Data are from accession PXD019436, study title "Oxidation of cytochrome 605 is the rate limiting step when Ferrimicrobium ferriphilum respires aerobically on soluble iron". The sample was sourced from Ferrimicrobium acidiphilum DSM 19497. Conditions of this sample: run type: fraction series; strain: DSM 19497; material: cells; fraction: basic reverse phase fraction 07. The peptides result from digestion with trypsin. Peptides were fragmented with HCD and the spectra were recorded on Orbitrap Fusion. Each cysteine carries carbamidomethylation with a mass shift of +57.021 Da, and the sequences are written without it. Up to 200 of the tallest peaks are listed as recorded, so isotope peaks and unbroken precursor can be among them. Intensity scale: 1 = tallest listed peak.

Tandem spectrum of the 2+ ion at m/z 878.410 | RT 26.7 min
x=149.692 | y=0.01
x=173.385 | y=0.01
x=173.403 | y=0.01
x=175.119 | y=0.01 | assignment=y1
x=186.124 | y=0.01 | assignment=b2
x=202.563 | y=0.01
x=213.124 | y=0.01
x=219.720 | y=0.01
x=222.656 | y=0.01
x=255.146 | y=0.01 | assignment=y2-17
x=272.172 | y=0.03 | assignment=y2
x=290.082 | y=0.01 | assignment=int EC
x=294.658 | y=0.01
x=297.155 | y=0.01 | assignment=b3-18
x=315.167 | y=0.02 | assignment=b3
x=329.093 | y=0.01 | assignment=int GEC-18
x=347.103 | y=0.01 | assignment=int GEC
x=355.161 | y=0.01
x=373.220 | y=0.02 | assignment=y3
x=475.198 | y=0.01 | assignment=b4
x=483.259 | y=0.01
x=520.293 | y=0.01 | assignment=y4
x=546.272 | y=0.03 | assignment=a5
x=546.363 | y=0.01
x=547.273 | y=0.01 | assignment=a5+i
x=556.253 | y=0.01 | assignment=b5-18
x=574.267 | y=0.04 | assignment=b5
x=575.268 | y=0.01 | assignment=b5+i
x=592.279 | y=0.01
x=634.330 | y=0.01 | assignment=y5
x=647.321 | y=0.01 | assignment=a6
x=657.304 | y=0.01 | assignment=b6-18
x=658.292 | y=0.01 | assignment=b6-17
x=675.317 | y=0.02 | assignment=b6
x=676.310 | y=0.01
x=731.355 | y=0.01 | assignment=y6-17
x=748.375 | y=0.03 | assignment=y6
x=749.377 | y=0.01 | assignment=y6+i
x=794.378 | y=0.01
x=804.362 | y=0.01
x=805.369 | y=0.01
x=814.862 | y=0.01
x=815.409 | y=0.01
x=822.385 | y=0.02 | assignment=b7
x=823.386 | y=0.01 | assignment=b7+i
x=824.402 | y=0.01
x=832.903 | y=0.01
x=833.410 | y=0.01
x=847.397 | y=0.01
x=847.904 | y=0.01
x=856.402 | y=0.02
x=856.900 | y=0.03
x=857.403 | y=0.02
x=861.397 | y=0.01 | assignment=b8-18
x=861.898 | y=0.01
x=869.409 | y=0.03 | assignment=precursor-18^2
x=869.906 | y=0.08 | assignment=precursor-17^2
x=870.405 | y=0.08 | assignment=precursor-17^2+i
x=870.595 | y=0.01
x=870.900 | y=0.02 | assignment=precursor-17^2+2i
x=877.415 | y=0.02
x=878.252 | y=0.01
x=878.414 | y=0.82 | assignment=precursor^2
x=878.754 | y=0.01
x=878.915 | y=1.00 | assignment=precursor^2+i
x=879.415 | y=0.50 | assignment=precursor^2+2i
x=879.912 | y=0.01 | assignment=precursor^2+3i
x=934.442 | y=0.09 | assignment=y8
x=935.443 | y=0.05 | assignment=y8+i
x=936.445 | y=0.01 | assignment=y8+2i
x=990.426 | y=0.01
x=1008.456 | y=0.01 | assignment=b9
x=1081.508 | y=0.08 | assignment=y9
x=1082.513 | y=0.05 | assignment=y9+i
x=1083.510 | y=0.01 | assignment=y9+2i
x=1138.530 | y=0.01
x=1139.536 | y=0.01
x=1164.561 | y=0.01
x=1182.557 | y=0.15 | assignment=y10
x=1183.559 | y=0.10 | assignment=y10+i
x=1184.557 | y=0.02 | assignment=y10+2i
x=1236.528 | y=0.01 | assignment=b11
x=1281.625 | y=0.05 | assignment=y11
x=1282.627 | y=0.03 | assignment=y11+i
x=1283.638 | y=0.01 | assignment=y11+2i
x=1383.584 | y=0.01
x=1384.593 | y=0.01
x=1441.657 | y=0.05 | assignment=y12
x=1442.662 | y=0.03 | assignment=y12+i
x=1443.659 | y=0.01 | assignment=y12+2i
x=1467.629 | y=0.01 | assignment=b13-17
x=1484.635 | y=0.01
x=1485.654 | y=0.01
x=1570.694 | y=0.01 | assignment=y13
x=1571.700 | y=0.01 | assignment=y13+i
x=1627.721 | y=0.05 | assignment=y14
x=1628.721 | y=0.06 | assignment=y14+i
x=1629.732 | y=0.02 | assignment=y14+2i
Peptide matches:
#1 KGECVTFGENNFTPR	0.99
Modified residues: only the fixed ones
Elemental formula: C75H114N22O25S
Calculated monoisotopic mass: 1754.8046 Da
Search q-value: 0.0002